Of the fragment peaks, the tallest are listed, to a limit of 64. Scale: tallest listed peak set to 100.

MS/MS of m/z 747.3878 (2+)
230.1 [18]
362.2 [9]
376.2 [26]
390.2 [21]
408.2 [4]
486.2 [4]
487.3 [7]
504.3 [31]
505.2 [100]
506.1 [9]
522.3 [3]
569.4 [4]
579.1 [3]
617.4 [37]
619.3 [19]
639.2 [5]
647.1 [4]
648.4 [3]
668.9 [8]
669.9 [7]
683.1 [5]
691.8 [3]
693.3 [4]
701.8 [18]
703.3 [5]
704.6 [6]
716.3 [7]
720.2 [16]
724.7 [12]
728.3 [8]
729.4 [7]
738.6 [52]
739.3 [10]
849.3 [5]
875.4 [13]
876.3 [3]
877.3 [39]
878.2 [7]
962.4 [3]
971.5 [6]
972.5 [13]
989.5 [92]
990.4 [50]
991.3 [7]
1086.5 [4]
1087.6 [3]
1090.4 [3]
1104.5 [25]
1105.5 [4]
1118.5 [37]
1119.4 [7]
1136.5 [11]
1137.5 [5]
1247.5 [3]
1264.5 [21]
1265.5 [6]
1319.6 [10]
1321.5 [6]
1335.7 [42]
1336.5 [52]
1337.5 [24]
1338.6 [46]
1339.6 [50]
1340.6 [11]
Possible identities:
- (tmt)-C(cam)DNEEIQK(tmt) | almost certain, 99%
Formula: C56[13C]8H106N14[15N]2O22S; Share of listed intensity explained: 56%; Bond coverage: 6 of 7; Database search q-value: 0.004; Protein: Rod cGMP-specific 3',5'-cyclic phosphodiesterase subunit alpha (Pde6a, P27664); Residues: 460-467; Species: Mus musculus; Residues the ladder does not order: none
Ion assignments:
376.2  y1
504.3  y2
617.4  y3
875.4  y5
989.5  y6
1104.5  y7
390.2  b1
505.2  b2
619.3  b3
877.3  b5
1118.5  b7
728.3  y4-H2O
971.5  y6-H2O
1086.5  y7-H2O
362.2  a1
720.2  a4
849.3  a5
962.4  a6
1090.4  a7
972.5  y6-NH3 or b6-H2O
738.6  precursor-H2O(2+)
739.3  precursor-NH3(2+)
506.1  b2 M+1
876.3  y5 M+1
878.2  b5 M+1
1087.6  y7-H2O M+1
1105.5  y7 M+1
1119.4  b7 M+1

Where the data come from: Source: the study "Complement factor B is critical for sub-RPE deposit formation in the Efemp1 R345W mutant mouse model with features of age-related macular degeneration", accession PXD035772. Organism of origin: Mus musculus. Whole eyes minus lens; reduction, alkylation, ethanol-chloroform precipitation, trypsin digestion, TMT11 labelling, pooled, high-pH reversed-phase fractionation into 12 fractions, SPS-MS3 on Orbitrap Fusion Lumos. Enzyme: trypsin. These are CID spectra acquired on Orbitrap Fusion Lumos. Expect fragment mass errors of up to 0.5 m/z.